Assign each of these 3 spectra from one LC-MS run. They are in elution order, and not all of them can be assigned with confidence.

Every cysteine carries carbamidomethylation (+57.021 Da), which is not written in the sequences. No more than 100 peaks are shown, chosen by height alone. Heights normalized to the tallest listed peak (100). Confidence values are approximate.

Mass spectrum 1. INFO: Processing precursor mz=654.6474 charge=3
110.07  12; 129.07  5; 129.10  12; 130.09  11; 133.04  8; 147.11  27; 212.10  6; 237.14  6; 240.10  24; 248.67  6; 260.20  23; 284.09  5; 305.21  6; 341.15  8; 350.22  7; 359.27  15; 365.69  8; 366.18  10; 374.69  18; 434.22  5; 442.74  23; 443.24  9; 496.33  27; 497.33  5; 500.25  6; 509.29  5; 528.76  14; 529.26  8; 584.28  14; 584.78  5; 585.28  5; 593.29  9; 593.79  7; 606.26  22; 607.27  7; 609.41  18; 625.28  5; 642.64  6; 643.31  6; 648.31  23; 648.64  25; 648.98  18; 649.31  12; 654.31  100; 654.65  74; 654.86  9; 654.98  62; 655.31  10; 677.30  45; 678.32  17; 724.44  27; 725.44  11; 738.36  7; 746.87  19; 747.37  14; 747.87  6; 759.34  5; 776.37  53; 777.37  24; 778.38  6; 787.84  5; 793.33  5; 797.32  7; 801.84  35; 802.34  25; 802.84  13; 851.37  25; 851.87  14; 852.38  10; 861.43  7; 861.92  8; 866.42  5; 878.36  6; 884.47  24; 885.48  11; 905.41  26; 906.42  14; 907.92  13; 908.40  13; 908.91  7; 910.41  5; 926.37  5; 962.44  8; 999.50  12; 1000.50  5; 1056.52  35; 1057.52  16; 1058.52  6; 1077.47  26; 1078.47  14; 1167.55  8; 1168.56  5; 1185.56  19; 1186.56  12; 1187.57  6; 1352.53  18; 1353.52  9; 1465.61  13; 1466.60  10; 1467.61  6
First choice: NWFGTAIYTEVAADGESK as its M+3 isotope [moderate]
Interpreted peaks:
y1-18 129.10
y1-17 130.09
y1 147.11
b5 606.26
b5+i 607.27
a6 649.31
b6 677.30
y8-17 759.34
y8 776.37
y8+i 777.37
y8+2i 778.38
y9 905.41
y9+i 906.42

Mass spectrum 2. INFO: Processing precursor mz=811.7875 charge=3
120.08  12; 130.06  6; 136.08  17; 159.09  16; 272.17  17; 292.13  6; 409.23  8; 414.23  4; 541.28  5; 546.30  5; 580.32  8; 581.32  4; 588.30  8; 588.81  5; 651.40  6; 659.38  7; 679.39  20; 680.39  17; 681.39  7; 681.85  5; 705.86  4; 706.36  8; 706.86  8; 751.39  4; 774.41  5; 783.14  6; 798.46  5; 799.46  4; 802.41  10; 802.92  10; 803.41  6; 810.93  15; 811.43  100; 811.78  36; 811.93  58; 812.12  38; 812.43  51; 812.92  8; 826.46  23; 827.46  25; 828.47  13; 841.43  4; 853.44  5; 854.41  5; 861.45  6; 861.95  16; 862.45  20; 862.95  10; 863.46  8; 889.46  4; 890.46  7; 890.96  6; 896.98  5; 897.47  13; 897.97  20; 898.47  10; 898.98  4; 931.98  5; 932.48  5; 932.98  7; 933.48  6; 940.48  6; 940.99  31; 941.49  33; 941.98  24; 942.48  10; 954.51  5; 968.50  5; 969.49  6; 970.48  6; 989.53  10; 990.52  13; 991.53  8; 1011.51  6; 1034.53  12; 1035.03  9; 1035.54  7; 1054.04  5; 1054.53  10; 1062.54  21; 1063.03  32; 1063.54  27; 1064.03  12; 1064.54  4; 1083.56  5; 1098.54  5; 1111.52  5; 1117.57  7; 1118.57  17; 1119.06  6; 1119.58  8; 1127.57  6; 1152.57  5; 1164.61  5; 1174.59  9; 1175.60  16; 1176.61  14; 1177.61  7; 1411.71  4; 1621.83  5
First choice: IANLLKPDKEIVQEGDHMIIR as its M+1 isotope [low]
Interpreted peaks:
b12-17^2 659.38
y7 841.43
y15^2 890.46
y15^2+i 890.96
y16^2 954.51
y9 1098.54

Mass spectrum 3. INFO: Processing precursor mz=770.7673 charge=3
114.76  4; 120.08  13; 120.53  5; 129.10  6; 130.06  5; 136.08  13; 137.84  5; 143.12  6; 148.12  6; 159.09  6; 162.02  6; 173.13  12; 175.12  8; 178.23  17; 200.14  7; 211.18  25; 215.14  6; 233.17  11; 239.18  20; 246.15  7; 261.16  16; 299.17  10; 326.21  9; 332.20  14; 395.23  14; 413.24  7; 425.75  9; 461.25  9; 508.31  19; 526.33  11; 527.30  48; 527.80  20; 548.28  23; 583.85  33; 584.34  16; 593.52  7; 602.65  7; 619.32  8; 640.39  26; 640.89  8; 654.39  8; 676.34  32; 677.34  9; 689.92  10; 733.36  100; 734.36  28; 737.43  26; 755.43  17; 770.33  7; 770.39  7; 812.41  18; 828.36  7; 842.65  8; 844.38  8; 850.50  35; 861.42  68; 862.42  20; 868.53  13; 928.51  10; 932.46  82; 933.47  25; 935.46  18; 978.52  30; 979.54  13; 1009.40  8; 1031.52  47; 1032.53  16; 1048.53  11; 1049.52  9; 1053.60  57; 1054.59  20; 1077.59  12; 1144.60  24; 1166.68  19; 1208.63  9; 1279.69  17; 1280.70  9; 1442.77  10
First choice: [Delta:H(2)C(2)]-VLSSLQTIQGLLVAQGGASSQAR [low]
Interpreted peaks:
y1 175.12
a2 211.18
internal TI 215.14
b2 239.18
y2 246.15
internal IQG 299.17
b3 326.21
b4-18 395.23
b4 413.24
y4 461.25
b5-18 508.31
b5 526.33
y5 548.28
y6 619.32
b6 654.39
y7 676.34
y7+i 677.34
y8 733.36
y8+i 734.36
b7-18 737.43
b7 755.43
y9-17 844.38
b8-18 850.50
y9 861.42
y9+i 862.42
b8 868.53
y10 932.46
y10+i 933.47
y11 1031.52
y11+i 1032.53
b10 1053.60
b10+i 1054.59
y12 1144.60
b11 1166.68
y15 1442.77

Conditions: Proteins were cut into peptides with trypsin. Mass spectrometer: Orbitrap Fusion Lumos. Fragmentation method: HCD.